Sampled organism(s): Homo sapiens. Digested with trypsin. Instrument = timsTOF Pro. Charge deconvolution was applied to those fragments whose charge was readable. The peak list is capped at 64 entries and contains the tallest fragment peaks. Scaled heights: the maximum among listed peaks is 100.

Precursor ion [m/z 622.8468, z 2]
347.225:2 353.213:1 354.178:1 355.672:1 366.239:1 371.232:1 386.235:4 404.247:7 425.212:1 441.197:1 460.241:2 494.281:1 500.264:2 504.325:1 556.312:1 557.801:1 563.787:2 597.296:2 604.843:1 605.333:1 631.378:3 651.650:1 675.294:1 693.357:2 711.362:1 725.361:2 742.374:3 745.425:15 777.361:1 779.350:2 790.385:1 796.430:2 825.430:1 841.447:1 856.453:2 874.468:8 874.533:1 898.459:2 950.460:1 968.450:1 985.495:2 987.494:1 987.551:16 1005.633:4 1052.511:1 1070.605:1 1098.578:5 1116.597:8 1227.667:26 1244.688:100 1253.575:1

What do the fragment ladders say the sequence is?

From precursor m/z 622.8468 and charge 2+, the neutral mass comes to 1243.679 Da.

y series, read from the C-terminus, beginning at water plus a proton (19.018):
y ion 347.225: +328.207 = a gap that this step does not resolve
y ion 404.247: +57.022 = G
y ion 631.378: +227.131 = a gap that could be A + R, or L/I + N, or Q + V
y ion 745.425: +114.047 = N
y ion 874.468: +129.043 = E
y ion 987.551: +113.083 = L/I
y ion 1116.597: +129.046 = E
Remaining mass between the last y ion and MH+: 128.09 = K

b series read N-terminus first; origin at a proton (1.007):
b ion 371.232: +370.225 = a gap that this step does not resolve
b ion 500.264: +129.032 = E
b ion 742.374: +242.110 = a gap that could be E + L/I, or N + Q
b ion 841.447: +99.073 = V
b ion 898.459: +57.012 = G
b ion 985.495: +87.036 = S
b ion 1098.578: +113.083 = L/I
Beyond the last b ion, up to the whole peptide (MH+, less water): 128.10 = K

The complement of y 631.378 lies 128.06 from b 742.374: Q

The match is the peptide KELENQVGSLK. Its calculated mass is 1243.677 Da. These steps cannot tell L from I.

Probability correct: 99%
Fragment ions:
y3 347.225
b3-H2O 353.213
b3 371.232
y4-H2O 386.235
y4 404.247
y9(2+) 494.281
b4 500.264
b5-NH3 597.296
y6 631.378
b6-NH3 725.361
b6 742.374
y7 745.425
b7 841.447
y8-H2O 856.453
y8 874.468
b8 898.459
b9-NH3 968.450
b9 985.495
y9 987.551
b10 1098.578
y10 1116.597
prec 1244.688